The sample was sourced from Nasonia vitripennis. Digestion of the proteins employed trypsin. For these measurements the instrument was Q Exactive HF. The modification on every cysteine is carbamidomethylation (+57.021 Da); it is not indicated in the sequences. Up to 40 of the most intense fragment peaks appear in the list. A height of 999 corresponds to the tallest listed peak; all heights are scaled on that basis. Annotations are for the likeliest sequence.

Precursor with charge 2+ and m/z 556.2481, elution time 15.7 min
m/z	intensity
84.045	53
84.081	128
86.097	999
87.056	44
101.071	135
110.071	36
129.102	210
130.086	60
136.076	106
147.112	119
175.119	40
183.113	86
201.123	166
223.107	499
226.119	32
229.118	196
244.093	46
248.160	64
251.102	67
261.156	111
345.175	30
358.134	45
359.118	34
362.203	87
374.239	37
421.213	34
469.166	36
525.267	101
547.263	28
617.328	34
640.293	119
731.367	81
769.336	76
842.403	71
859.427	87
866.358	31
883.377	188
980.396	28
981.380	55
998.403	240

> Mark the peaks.
147.112 is y1+ +K | 248.160 is y2+ +T | 362.203 is y3+ +N | 525.267 is y4+ +Y | 640.293 is y5+ +D | 769.336 is y6+ +E | 883.377 is y7+ +N | 998.403 is y8+ +D | 229.118 is b2+ +ID | 129.102 is y1-H2O+ | 130.086 is y1-NH3+ | 345.175 is y3-NH3+ | 866.358 is y7-NH3+ | 980.396 is y8-H2O+ | 981.380 is y8-NH3+ | 201.123 is a2+ | 244.093 is internal NE | 359.118 is internal DNE | 84.045 is immonium E-H2O | 84.081 is immonium K-NH3 | 86.097 is immonium L/I | 87.056 is immonium N | 136.076 is immonium Y

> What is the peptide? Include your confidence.
1. IDNEDYNTK (secure, 99%)
Likely also present: SYQNDQINK (2+), giving 251.102 is b2+ | 261.156 is y2+ | 374.239 is y3+ | 617.328 is y5+ | 731.367 is y6+ | 859.427 is y7+